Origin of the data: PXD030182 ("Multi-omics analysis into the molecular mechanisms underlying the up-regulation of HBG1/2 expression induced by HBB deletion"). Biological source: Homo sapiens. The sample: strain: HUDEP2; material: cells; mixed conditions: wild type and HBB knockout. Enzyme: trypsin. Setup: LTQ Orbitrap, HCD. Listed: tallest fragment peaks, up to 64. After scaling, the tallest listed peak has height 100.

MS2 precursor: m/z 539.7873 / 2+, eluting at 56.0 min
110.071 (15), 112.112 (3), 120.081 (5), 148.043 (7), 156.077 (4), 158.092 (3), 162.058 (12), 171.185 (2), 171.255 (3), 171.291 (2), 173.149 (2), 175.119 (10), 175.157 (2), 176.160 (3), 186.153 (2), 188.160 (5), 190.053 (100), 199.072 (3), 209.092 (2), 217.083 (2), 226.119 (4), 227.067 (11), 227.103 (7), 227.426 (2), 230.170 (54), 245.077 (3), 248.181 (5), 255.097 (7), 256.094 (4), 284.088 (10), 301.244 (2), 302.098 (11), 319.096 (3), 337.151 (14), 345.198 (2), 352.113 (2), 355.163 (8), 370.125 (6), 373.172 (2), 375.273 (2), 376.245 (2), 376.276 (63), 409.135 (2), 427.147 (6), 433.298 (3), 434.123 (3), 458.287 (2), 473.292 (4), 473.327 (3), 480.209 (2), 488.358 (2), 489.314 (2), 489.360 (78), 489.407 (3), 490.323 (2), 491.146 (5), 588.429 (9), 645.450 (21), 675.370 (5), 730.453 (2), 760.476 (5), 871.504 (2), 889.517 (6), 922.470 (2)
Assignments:
y_1 376.276
y_2 489.360
y_3 588.429
y_4 645.450
y_5 760.476
y_6 889.517
b_1 190.053
b_2 319.096
b_3 434.123
b_4 491.146
y_6-H2O 871.504
b_2-CH4SO 255.097
b_3-CH4SO 370.125
b_4-CH4SO 427.147
a_1 162.058
int(ED-CO) 217.083
int(ED-H2O) 227.067
int(ED) 245.077
int(EDG-H2O) 284.088
int(EDG) 302.098
intact tag 230.170
ID: (+42.01)-M(+15.99)EDGVLK(+229.16) (very strong)
PTMs: acetylation on the N-terminus, oxidation on M1 and a TMT 6/10/11-plex tag on K7
Chemical formula: C43[13C]4H80N9[15N]O16S
Calculated mass: 1077.5579 Da
Mass error: +2.0 ppm
Bond coverage: 6 of 6
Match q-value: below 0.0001
Precursor neutral mass: 1077.560 Da
Residues the ladder does not order: none